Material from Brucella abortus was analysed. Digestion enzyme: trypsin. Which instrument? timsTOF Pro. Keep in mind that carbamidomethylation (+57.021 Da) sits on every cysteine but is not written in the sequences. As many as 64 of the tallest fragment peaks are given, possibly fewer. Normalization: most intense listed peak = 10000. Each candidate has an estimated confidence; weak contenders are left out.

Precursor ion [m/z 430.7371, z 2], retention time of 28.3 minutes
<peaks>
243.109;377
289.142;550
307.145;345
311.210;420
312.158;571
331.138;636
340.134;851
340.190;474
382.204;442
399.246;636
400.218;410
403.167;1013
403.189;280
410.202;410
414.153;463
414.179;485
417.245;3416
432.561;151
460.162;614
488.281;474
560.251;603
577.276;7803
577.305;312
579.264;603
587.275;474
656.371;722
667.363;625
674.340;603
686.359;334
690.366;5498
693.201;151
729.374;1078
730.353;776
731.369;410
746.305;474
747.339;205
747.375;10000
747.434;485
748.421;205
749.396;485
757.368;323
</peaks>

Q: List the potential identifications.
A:
- LGLCELR | 99%

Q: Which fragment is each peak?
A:
289.142  y4++
400.218  y3-NH3
403.167  internal LCE
417.245  y3
560.251  y4-NH3
577.276  y4
686.359  b6
690.366  y5
729.374  y6-H2O
730.353  y6-NH3
747.375  y6

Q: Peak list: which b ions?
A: b6.

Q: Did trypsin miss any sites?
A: It has none.